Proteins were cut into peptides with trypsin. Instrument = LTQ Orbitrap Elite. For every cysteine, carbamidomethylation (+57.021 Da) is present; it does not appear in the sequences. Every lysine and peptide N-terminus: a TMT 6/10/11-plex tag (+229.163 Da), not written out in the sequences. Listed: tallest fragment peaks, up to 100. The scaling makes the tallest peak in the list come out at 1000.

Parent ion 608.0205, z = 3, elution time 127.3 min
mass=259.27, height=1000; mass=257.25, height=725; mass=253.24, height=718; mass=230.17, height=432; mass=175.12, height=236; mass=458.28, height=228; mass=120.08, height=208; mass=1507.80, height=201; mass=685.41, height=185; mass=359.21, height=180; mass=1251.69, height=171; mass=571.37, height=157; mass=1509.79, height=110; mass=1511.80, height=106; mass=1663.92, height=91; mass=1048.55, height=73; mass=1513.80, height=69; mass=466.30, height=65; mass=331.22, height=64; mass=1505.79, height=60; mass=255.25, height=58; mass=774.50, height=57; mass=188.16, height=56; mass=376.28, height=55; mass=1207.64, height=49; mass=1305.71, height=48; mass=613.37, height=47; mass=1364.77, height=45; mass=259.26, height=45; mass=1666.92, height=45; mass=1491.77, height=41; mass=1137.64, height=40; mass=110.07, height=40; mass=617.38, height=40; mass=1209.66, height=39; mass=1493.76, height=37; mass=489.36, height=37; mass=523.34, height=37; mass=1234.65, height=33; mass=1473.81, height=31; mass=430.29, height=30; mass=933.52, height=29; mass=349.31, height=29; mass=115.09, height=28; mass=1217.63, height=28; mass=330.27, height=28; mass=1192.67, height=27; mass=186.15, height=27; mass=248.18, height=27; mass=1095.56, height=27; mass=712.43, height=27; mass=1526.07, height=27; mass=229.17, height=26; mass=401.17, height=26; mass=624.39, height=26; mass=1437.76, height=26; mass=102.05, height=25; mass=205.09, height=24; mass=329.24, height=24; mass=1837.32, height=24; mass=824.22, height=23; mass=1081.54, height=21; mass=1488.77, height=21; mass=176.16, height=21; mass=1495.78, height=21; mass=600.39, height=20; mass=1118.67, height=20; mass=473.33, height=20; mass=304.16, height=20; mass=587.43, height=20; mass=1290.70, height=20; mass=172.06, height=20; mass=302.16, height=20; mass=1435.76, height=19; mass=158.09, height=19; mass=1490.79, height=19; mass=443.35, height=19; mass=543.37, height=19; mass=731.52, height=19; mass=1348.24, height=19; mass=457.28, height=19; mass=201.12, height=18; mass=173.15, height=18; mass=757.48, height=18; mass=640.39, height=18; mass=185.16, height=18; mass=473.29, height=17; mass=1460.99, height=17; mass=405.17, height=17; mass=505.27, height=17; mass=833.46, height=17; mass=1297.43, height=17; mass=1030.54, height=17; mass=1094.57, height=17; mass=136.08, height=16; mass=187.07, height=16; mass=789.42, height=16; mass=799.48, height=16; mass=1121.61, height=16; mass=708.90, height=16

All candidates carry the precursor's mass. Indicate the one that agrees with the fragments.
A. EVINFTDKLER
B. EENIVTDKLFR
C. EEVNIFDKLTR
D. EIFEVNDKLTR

A fits best. b and y ions with a match: 12 for A, 3 for B, 2 for C and 2 for D.

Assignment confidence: 99%
Ions assigned:
- 102.05: immonium E
- 120.08: immonium F
- 158.09: y1-NH3
- 175.12: y1
- 230.17: intact tag
- 304.16: y2
- 331.22: a1
- 359.21: b1
- 430.29: a2
- 458.28: b2
- 543.37: a3
- 571.37: b3
- 600.39: internal KLE
- 685.41: b4
- 757.48: y4-NH3
- 774.50: y4
- 933.52: b6
- 1030.54: b7-H2O
- 1048.55: b7
- 1137.64: y7
- 1234.65: y8-NH3
- 1251.69: y8
- 1364.77: y9